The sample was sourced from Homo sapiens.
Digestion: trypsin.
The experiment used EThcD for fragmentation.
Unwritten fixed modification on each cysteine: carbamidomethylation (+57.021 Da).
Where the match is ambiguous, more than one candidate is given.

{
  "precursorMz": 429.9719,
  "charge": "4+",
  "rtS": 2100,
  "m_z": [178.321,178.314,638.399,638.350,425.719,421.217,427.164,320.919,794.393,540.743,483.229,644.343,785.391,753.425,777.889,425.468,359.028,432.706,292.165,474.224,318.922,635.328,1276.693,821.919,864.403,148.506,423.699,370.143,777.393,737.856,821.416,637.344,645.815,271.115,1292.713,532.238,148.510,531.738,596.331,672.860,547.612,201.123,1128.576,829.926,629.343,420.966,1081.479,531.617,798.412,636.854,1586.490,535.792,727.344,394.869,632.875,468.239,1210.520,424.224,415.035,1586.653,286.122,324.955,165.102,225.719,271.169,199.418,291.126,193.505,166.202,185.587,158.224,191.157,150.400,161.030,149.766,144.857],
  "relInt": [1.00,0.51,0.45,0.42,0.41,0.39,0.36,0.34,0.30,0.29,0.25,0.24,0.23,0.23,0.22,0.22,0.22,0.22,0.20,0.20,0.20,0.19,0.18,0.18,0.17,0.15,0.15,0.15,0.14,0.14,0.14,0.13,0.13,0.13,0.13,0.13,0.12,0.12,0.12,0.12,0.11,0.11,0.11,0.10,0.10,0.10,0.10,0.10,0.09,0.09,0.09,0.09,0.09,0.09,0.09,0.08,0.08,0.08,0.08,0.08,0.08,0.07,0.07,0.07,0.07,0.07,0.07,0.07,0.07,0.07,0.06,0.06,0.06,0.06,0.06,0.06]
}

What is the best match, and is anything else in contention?
FTCTVTHTDLPSPLK (prob. 99%)

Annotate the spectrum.
271.17 [y5++], 785.39 [y14++], 638.40 [z6], 753.43 [z7], 596.33 [z11++], 1292.71 [z12], 777.39 [z14++], 532.24 [b9++], 165.10 [c1], 727.34 [c6], 864.40 [c7], 432.71 [c7++], 483.23 [c8++], 540.74 [c9++], 645.82 [c11++], 737.86 [c13++], 794.39 [c14++], 425.47 [precursor-H2O++++], 425.72 [precursor-NH3++++], 777.89 [z14++ 13C]

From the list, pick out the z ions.
z6, z7, z11, z12 and z14.

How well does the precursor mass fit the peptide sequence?
The error is +1.9 ppm, given a calculated m/z of 429.9711.

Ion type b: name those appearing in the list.
b9.